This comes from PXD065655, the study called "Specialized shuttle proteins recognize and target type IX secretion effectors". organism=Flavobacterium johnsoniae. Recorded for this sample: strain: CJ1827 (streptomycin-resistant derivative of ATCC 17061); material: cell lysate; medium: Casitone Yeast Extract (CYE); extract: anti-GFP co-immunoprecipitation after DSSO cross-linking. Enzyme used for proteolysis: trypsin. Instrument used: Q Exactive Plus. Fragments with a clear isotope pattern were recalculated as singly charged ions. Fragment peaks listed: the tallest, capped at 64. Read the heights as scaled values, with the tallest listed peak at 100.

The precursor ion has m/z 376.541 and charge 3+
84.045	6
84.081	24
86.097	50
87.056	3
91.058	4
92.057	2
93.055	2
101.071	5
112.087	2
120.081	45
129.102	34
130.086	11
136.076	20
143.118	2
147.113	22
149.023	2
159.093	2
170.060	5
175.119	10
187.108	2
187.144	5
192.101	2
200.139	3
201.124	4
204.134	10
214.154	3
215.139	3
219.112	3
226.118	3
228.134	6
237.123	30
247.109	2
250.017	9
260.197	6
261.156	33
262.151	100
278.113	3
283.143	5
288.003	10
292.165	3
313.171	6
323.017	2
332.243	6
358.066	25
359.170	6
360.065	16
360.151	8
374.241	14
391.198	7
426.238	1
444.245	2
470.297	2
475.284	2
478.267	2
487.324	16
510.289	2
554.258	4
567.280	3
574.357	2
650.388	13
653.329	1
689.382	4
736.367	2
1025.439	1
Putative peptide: FYKDVTIGGK (high, 99%)
PTMs: none | Backbone bonds with an ion: 7 of 9 | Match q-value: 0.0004 | Protein's organism: Flavobacterium johnsoniae
Matched peaks:
- 86.097: Imm-L/I
- 120.081: Imm-F
- 129.102: y1-H2O
- 261.156: y3
- 84.081: Imm-K-NH3
- 147.113: y1
- 136.076: Imm-Y
- 374.241: y4
- 130.086: y1-NH3
- 204.134: y2
- 228.134: int(IGG)
- 283.143: a2
- 689.382: y7
- 554.258: b4
- 736.367: b6-H2O
- 475.284: y5
- 574.357: y6
- 187.108: y2-NH3
- 444.245: int(KDVT)
- 653.329: b5